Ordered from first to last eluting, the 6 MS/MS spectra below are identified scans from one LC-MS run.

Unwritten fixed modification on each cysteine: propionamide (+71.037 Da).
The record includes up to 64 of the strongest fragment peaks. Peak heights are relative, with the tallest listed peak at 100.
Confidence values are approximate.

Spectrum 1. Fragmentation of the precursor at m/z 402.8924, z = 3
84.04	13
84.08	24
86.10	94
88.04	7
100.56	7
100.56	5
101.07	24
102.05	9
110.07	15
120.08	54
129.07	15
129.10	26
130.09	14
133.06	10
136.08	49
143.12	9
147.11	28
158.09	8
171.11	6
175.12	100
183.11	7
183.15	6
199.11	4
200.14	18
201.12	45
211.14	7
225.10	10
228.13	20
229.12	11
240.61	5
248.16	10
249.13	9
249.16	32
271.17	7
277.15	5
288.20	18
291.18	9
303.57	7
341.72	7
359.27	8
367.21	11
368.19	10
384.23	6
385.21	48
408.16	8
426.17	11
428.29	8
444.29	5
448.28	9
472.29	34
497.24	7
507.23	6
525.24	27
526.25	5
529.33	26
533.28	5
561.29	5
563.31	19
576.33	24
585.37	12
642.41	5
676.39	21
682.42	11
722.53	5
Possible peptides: {"SHSNVPLSPLR": 0.99}
Modifications: none; Species: Bos taurus; Order not shown by the fragments: S1-H2, S3-N4, S8-P9
Matched peaks:
175.12,y1
288.20,y2
472.29,y4
585.37,y5
682.42,y6
341.72,y6^2+
225.10,b2
426.17,b4
525.24,b5
368.19,b7^2+
158.09,y1-17
271.17,y2-17
228.13,y4-17^2+
408.16,b4-18
507.23,b5-18
497.24,a5
86.10,immonium L/I
110.07,immonium H

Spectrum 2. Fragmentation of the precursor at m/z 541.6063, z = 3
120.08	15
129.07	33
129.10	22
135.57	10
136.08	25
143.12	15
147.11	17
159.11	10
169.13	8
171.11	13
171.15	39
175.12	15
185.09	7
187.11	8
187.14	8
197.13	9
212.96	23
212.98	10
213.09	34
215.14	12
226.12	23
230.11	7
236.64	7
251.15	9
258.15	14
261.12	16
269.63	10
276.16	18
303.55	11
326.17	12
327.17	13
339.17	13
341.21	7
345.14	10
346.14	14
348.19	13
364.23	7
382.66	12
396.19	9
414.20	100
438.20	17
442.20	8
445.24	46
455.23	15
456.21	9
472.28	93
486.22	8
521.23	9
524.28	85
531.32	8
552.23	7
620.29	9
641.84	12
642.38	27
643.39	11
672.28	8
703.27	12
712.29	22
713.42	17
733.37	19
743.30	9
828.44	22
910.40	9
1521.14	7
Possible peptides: {"GAPDPQTQDAGIPVEK": 0.99}
Modifications: none; Species: Bos taurus; Order not shown by the fragments: G1-A2, Q6-Q8, G11-I12, P13-V14
Matched peaks:
147.11,y1
276.16,y2
472.28,y4
236.64,y4^2+
642.38,y6
713.42,y7
828.44,y8
641.84,y12^2+
129.07,b2
226.12,b3
438.20,b5
910.40,b9
129.10,y1-18
258.15,y2-18
326.17,internal PVE
327.17,internal PQT
345.14,internal TQD
455.23,internal PQTQ

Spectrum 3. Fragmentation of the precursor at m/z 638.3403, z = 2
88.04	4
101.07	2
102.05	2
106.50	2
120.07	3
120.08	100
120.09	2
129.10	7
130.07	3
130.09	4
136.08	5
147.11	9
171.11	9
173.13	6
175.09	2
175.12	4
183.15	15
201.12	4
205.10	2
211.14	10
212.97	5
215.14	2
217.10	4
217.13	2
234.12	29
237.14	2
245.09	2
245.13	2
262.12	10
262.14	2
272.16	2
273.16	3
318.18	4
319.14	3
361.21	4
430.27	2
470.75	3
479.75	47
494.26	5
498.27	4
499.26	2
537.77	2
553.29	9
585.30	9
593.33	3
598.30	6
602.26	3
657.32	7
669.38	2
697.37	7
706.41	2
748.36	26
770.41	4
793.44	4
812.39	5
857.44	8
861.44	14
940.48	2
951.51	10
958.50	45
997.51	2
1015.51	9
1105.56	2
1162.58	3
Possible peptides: {"LGFPLYSHVDK": 0.99}
Modifications: none; Order not shown by the fragments: V9-D10
Matched peaks:
147.11,y1
361.21,y3
498.27,y4
585.30,y5
748.36,y6
861.44,y7
958.50,y8
479.75,y8^2+
1105.56,y9
553.29,y9^2+
1162.58,y10
171.11,b2
318.18,b3
129.10,y1-18
130.09,y1-17
940.48,y8-18
470.75,y8-18^2+
183.15,internal PL-28
205.10,internal GF
211.14,internal PL
217.13,internal FP-28
245.13,internal FP
598.30,internal PLYSH
697.37,internal PLYSHV
88.04,immonium D
120.08,immonium F
136.08,immonium Y

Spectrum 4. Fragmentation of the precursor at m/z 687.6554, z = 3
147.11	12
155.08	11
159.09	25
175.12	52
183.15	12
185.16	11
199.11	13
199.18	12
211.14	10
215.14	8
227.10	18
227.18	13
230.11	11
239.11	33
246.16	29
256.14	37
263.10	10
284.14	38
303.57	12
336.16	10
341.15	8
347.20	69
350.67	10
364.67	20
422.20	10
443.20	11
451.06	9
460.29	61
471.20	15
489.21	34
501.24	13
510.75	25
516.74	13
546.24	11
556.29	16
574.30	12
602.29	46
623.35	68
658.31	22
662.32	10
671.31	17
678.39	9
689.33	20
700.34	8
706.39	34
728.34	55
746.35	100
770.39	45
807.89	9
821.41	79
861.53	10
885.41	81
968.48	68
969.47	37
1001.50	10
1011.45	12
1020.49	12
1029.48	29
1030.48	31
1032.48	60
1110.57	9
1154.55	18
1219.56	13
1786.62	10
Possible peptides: {"HTSYISGPWFDM[+15.9949]YLTAR": 0.99}
Modifications: oxidation on M12; Species: Bos taurus; Order not shown by the fragments: H1-T2, S3-Y4
Matched peaks:
175.12,y1
246.16,y2
347.20,y3
460.29,y4
623.35,y5
770.39,y6
885.41,y7
1032.48,y8
516.74,y8^2+
658.31,y10^2+
239.11,b2
489.21,b4
602.29,b5
689.33,b6
746.35,b7
422.20,b8^2+
1029.48,b9
706.39,y6-64
821.41,y7-64
968.48,y8-64
1154.55,y9-64
471.20,b4-18
671.31,b6-18
336.16,b6-18^2+
728.34,b7-18
364.67,b7-18^2+
574.30,a5
155.08,internal GP
215.14,internal LT
256.14,internal PW-28
263.10,internal FD
284.14,internal PW
159.09,immonium W
1030.48,b9 isotope

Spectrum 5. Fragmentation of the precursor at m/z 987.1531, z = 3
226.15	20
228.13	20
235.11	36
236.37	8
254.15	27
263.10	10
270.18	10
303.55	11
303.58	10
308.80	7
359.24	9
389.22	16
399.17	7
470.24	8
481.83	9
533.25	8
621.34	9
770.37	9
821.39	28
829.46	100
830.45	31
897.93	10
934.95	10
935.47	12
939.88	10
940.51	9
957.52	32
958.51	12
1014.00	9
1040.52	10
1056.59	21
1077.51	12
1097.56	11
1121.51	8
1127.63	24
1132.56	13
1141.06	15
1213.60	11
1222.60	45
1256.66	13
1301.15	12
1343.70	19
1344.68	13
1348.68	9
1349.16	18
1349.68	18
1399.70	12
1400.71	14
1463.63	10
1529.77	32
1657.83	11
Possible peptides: {"DFPGVYSTINAHQWSEAVQPIMEALR": 0.99}
Modifications: none; Species: Bos taurus; Order not shown by the fragments: D1-F2, P3-V5, T8-H12, P20-E23, A24-R26
Matched peaks:
359.24,y3
829.46,y7
957.52,y8
1056.59,y9
1127.63,y10
1256.66,y11
1343.70,y12
1529.77,y13
1657.83,y14
1097.56,y19^2+
1141.06,y20^2+
1222.60,y21^2+
1349.16,y24^2+
263.10,b2
1132.56,y20-17^2+
1213.60,y21-18^2+
399.17,b4-18
235.11,a2
228.13,internal IN
254.15,internal PGV
470.24,internal QPIM

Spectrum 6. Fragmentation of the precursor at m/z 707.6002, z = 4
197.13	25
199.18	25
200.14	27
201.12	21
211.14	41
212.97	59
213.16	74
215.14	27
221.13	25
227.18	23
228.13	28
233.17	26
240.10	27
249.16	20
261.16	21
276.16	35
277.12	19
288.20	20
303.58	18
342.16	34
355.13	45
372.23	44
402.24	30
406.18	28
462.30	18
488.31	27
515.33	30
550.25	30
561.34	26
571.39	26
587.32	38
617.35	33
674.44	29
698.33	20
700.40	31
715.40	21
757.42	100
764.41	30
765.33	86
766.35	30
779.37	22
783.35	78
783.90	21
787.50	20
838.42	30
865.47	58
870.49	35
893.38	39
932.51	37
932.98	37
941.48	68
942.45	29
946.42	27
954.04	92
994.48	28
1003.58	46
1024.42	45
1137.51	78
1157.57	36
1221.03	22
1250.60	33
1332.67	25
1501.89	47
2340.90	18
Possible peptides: {"KTDTYSSYPIYHTIYETFELVEK": 0.90}
Modifications: none; Species: Bos taurus; Order not shown by the fragments: K1-S7, P9-T13, Y15-E16, L20-V21, E22-K23
Matched peaks:
276.16,y2
488.31,y4
617.35,y5
764.41,y6
865.47,y7
1157.57,y9
941.48,y15^2+
783.35,b7
946.42,b8
779.37,b13^2+
932.98,y15-17^2+
765.33,b7-18

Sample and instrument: Derived from Bos taurus. Recorded for this sample: strain: German Holstein; material: kidney cortex and medulla; medium: total mixed ration, 15% crude protein. Digestion enzyme: trypsin. The experiment used Q Exactive HF as its mass spectrometer.